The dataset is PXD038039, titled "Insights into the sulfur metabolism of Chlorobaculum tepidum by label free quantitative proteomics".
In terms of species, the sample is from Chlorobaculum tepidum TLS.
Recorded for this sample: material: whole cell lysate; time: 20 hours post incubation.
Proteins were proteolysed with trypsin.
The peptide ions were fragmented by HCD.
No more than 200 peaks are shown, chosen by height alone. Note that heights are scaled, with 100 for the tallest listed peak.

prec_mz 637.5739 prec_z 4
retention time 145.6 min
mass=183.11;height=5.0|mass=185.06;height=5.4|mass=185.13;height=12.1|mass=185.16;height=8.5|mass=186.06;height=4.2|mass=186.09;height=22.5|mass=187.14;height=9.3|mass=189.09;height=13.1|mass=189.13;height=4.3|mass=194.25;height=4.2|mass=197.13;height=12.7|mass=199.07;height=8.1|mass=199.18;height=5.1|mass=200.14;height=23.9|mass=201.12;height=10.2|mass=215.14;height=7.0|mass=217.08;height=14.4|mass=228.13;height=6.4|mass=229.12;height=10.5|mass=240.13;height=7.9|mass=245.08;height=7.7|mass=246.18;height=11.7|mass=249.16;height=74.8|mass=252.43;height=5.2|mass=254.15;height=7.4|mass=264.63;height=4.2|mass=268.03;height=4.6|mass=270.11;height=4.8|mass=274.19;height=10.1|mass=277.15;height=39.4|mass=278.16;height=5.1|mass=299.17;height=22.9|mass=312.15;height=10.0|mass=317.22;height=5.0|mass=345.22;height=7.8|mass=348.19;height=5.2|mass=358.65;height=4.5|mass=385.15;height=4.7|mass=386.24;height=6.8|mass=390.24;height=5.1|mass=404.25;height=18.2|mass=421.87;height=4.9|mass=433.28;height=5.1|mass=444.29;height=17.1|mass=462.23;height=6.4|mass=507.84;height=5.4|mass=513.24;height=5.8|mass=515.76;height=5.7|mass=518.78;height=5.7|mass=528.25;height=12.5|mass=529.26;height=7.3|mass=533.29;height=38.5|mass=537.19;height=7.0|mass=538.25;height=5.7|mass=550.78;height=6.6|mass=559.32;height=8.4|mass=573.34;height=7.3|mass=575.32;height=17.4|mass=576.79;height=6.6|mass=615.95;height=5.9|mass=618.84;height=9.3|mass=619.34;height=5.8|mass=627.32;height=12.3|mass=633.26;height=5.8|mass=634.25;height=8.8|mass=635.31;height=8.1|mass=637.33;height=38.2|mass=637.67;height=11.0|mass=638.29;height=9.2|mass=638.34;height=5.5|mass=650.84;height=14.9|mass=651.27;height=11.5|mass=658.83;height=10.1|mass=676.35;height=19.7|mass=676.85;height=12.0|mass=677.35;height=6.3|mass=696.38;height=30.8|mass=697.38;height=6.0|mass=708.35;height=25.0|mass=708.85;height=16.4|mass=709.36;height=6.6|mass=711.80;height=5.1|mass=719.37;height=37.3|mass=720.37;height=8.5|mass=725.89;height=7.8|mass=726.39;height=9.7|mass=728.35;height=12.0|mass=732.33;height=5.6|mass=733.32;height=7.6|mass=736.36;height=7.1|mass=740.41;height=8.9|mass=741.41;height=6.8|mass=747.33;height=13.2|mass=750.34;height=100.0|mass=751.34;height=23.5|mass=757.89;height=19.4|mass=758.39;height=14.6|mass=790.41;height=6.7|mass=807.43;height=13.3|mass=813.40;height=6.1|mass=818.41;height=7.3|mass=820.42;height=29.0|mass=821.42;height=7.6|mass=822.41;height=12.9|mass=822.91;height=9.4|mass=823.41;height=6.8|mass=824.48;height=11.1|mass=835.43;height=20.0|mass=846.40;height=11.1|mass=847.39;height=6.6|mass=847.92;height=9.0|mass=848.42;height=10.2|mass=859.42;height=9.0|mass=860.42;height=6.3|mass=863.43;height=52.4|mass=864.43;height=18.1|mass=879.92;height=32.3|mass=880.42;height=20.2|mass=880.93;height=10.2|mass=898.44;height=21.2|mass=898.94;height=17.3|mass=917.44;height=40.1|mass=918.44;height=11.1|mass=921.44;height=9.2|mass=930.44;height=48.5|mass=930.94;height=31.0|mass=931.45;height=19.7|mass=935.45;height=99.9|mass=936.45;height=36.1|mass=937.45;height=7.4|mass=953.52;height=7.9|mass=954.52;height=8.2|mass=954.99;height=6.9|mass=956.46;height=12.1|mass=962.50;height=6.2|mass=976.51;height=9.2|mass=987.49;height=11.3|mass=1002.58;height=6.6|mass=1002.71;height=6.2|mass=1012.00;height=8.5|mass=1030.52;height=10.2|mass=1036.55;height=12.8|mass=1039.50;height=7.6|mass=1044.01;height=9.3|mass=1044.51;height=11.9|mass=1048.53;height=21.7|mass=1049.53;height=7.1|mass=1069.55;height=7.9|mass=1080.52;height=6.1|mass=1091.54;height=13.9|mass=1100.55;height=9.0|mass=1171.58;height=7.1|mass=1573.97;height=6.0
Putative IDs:
  IYLANITDEVDSLM[+15.9949]EKHDVAVR (confidence 99%)
Modified residues: oxidation on M14
Formula: C110H179N29O38S
Intensity explained: 38%
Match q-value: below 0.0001
Source protein: Ribulose bisphosphate carboxylase-like protein (CT1772, Q8KBL4)
Residues: 234-255
Precursor neutral mass: 2546.266 Da
Ions assigned: y2 (274.19) | y3 (345.22) | y4 (444.29) | y5 (559.32) | y6 (696.38) | y7 (824.48) | y8 (953.52) | y9 (1100.55) | y9^2 (550.78) | y11^2 (650.84) | y12^2 (708.35) | y13^2 (757.89) | y14^2 (822.41) | y15^2 (879.92) | y16^2 (930.44) | y18^2 (1044.01) | b2 (277.15) | b3 (390.24) | b5 (575.32) | y9-64 (1036.55) | y9-64^2 (518.78) | y11-64^2 (618.84) | y12-64^2 (676.35) | y13-64^2 (725.89) | y14-64^2 (790.41) | y14-18^2 (813.40) | y15-64^2 (847.92) | y16-64^2 (898.44) | y16-18^2 (921.44) | y18-64^2 (1012.00) | a2 (249.16) | int. LAN (299.17) | int. YLA (348.19) | int. YLAN (462.23) | b2 M+1 (278.16) | y11-64^2 M+1 (619.34) | y12-64^2 M+1 (676.85) | y12-64^2 M+2 (677.35) | y6 M+1 (697.38) | y12^2 M+1 (708.85) | y12^2 M+2 (709.36) | y13-64^2 M+1 (726.39) | y13^2 M+1 (758.39) | y14^2 M+1 (822.91) | y14^2 M+2 (823.41) | y15-64^2 M+1 (848.42) | y15^2 M+1 (880.42) | y15^2 M+2 (880.93) | y16-64^2 M+1 (898.94) | y16^2 M+1 (930.94) | y16^2 M+2 (931.45) | y8 M+1 (954.52) | y18^2 M+1 (1044.51)